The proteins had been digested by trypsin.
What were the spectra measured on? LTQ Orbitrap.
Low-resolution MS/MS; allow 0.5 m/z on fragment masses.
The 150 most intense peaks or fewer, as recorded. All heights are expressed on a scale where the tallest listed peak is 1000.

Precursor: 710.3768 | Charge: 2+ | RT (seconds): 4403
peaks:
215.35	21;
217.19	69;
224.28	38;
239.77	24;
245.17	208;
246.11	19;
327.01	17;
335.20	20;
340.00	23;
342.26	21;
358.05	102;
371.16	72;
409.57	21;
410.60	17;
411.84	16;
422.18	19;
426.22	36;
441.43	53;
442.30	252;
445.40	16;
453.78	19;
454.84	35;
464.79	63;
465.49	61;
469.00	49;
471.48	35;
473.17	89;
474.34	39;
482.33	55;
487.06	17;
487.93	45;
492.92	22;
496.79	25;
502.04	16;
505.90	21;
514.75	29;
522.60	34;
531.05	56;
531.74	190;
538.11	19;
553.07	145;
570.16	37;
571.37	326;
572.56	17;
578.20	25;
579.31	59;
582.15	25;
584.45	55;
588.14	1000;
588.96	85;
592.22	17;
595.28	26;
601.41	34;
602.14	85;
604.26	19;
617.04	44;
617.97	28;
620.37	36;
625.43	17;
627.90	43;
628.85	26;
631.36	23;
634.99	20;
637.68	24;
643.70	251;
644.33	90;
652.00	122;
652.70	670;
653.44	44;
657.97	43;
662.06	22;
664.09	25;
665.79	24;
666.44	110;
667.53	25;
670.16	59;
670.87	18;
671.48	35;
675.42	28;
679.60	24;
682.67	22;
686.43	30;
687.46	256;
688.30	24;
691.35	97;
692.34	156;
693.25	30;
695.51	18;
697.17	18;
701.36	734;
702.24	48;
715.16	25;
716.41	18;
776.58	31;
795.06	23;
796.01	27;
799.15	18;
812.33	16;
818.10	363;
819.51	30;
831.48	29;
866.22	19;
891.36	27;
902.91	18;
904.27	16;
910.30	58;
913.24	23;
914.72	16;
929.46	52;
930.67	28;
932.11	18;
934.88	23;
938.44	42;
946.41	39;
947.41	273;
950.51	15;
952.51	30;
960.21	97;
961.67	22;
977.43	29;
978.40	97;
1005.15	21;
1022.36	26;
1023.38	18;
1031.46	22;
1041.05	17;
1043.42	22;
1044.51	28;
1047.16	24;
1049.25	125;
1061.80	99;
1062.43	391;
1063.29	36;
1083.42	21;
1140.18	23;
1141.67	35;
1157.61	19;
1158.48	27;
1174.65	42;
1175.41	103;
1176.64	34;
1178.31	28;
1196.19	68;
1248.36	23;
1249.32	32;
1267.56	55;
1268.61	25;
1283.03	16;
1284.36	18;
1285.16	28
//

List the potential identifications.
DELDELK[+6.0201]EAFAK[+6.0201] [very strong]

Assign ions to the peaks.
245.17  b2
340.00  b3-H2O
358.05  b3
371.16  y3
442.30  y4
473.17  b4
531.74  y9²⁺
553.07  y5-H2O
571.37  y5
572.56  y5 isotope
588.14  y10²⁺
602.14  b5
652.70  y11²⁺
701.36  prec-H2O²⁺
715.16  b6
818.10  y7
929.46  y8-H2O
947.41  y8
960.21  b8-H2O
978.40  b8
1031.46  b9-H2O
1044.51  y9-H2O
1049.25  b9
1062.43  y9
1063.29  y9 isotope
1175.41  y10
1267.56  b11
1268.61  b11 isotope

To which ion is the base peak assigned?
mz=588.14; ion=y10²⁺; description=the last 10 residues (LDELKEAFAK), charge 2+

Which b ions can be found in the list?
b2, b3, b4, b5, b6, b8, b9 and b11.

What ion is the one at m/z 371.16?
The ion at m/z 371.16 is y3, corresponding to the last 3 residues (FAK), charge 1+.